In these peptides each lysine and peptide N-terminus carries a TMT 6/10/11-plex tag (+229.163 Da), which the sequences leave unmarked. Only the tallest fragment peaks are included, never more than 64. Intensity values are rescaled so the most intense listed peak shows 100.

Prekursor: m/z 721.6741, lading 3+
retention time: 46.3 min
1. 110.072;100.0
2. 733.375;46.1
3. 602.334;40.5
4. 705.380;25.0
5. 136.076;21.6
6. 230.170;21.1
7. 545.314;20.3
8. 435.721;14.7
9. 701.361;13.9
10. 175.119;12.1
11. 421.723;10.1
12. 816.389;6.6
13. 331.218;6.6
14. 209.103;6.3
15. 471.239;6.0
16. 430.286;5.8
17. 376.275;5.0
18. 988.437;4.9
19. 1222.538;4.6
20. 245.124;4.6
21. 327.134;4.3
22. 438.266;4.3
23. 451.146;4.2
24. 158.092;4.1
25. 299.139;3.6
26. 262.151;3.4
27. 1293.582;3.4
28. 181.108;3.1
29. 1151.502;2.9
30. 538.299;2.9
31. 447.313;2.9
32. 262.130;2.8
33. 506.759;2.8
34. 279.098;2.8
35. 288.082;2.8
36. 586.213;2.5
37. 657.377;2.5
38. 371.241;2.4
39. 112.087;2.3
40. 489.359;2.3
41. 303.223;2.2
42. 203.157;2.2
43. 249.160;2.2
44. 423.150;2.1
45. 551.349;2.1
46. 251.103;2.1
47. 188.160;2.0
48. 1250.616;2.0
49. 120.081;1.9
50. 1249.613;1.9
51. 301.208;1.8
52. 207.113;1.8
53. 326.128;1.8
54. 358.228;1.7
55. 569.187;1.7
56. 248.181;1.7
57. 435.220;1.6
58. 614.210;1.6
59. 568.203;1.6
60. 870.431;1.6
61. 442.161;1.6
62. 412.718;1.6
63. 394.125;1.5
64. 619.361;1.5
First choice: TVDGMHAAYGDDYYISR
Confidence: 99%
Alternatives: n/a
Modified residues: only the fixed ones | Formula: C92[13C]4H140N23[15N]O31S | Theoretical neutral mass: 2161.9942 Da | Precursor error: +2.9 ppm | Matched intensity: 86% | Bond coverage: 14 of 16 | Observed mass: 2162.000 Da | Order taken from the database: G10-D11, Y14-I15
Matched peaks: 110.072: H immonium; 733.375: b5; 602.334: b4; 705.380: a5; 136.076: Y immonium; 230.170: intact tag; 545.314: b3; 435.721: b6^2; 701.361: y5; 175.119: y1; 816.389: y6; 331.218: b1; 209.103: HA internal; 471.239: b7^2; 430.286: b2; 988.437: y8; 1222.538: y10; 245.124: y2-NH3; 327.134: YY internal; 451.146: YGDD internal; 158.092: y1-NH3; 299.139: YY-CO internal; 262.151: y2; 1293.582: y11; 181.108: HA-CO internal; 1151.502: y9; 538.299: y4; 506.759: b8^2; 279.098: DY internal; 288.082: GDD internal; 112.087: R-NH3 immonium; 303.223: a1; 251.103: DY-CO internal; 326.128: GMH internal; 870.431: b6; 442.161: DYY internal; 394.125: DDY internal

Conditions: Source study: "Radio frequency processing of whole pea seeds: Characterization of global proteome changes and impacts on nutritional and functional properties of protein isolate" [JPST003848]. Source species: Lathyrus oleraceus subsp. oleraceus. Experimental condition: material: seed protein isolate. Digestion protease: trypsin. Acquired on Q Exactive with HCD.